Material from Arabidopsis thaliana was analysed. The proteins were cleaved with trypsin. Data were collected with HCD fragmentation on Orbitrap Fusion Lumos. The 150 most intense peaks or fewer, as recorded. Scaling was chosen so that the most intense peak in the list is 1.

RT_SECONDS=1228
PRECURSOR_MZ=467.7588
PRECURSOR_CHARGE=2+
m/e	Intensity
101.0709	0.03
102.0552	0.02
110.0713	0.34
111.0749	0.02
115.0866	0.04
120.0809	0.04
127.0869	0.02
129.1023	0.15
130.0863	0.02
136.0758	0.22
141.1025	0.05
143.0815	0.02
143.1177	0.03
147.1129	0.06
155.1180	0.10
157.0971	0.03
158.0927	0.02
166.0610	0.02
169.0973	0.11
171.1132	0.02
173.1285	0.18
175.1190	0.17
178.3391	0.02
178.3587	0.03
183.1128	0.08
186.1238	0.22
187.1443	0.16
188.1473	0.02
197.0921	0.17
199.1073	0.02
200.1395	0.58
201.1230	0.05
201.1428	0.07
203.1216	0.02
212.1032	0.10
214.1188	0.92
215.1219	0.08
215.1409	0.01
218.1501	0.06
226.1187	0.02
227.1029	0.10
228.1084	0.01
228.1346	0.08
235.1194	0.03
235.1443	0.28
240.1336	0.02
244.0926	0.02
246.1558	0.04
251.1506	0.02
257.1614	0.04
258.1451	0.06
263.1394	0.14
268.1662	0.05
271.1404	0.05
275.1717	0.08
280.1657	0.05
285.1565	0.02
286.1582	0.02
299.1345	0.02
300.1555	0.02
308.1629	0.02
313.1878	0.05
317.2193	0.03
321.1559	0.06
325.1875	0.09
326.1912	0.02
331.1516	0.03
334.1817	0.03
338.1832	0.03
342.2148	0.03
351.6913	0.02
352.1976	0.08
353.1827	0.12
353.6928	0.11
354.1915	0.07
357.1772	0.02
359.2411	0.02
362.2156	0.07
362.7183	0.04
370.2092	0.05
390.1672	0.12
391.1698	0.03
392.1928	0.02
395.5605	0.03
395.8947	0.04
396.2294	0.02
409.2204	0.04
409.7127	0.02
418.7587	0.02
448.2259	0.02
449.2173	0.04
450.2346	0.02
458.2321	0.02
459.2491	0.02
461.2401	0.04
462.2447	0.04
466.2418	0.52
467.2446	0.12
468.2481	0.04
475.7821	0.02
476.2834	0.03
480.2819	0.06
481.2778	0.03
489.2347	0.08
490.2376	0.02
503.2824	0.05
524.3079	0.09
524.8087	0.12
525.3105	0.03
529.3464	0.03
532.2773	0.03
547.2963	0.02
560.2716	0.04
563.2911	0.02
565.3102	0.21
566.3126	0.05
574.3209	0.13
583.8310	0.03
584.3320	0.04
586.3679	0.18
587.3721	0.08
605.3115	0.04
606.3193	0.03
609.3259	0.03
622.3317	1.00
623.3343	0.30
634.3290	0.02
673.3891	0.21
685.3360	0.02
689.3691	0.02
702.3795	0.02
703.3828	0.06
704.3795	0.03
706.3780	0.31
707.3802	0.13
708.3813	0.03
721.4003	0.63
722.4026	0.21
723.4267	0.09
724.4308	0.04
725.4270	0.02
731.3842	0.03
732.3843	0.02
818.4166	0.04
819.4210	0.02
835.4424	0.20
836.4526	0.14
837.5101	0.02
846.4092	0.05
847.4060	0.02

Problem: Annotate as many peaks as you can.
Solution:
* 175.1190 = y1 +R
* 338.1832 = y2 +Y
* 409.2204 = y3 +A
* 565.3102 = y5 +VG
* 622.3317 = y6 +G
* 721.4003 = y7 +V
* 835.4424 = y8 +N
* 214.1188 = b2 +VN
* 313.1878 = b3 +V
* 370.2092 = b4 +G
* 158.0927 = y1-NH3
* 321.1559 = y2-NH3
* 392.1928 = y3-NH3
* 449.2173 = y4-NH3
* 605.3115 = y6-NH3
* 818.4166 = y8-NH3
* 409.7127 = y8-NH3++
* 197.0921 = b2-NH3
* 352.1976 = b4-H2O
* 353.1827 = b4-NH3
* 186.1238 = a2
* 342.2148 = a4
* 459.2491 = parent-NH3++
* 129.1023 = int. VG-CO
* 157.0971 = int. VG
* 271.1404 = int. NVG
* 285.1565 = int. GVGA
* 136.0758 = immonium Y
* 215.1219 = b2 isotope
* 566.3126 = y5 isotope
* 606.3193 = y6-NH3 isotope
* 623.3343 = y6 isotope
* 722.4026 = y7 isotope
* 819.4210 = y8-NH3 isotope
* 836.4526 = y8 isotope

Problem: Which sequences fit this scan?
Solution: VNVGVGAYR
Estimated probability: 99%
Another precursor seems to contribute: NIPEYVAK, charge 2, m/z 467.26; its peaks: y1 147.1129, y2 218.1501, b2 228.1346, y3 317.2193, b3 325.1875, y4 480.2819, y5 609.3259, y6 706.3780